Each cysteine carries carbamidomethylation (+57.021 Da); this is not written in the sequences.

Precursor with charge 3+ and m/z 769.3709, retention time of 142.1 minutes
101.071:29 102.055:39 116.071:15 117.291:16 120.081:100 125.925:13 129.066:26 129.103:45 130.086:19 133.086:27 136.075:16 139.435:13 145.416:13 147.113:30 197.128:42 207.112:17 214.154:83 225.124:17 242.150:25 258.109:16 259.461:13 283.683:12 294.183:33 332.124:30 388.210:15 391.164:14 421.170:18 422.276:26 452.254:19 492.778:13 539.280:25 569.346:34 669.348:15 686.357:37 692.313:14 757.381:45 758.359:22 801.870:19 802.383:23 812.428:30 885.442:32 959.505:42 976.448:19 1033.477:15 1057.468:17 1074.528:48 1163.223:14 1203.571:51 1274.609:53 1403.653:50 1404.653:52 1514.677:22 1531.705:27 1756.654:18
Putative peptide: QLLDSFAQEAEDFNEFKFK
Certainty: 0.99
Modified residues: none; Calculated mass: 2305.0903 Da; Precursor error: +0.3 ppm; Share of listed intensity explained: 74%; Source protein: Mitochondrial 15S rRNA processing factor CCM1 (CCM1, P48237); Protein positions: 605-623; Stretches of unproven order: Q1-L2, D4-F6, N14-E15
Fragment matches: 101.071 [a1], 102.055 [immonium E], 120.081 [immonium F], 129.103 [y1-H2O], 130.086 [y1-NH3], 147.113 [y1], 214.154 [a2], 225.124 [b2-NH3], 242.150 [b2], 258.109 [int. QE], 294.183 [y2], 391.164 [int. FNE], 421.170 [int. DSFA], 422.276 [y3], 452.254 [b4-H2O], 539.280 [b5-H2O], 569.346 [y4], 686.357 [b6-H2O], 757.381 [b7-H2O], 758.359 [b7-NH3], 801.870 [y13(2+)], 812.428 [y6], 885.442 [b8-H2O], 959.505 [y7], 976.448 [y16(2+)], 1074.528 [y8], 1203.571 [y9], 1274.609 [y10], 1403.653 [y11], 1404.653 [y11 isotope], 1514.677 [y12-NH3], 1531.705 [y12]

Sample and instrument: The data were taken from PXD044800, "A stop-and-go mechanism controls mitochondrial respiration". Derived from Saccharomyces cerevisiae. Conditions of this sample: material: mitochondria. The digesting enzyme was trypsin. The peptides were measured on Orbitrap Exploris 480.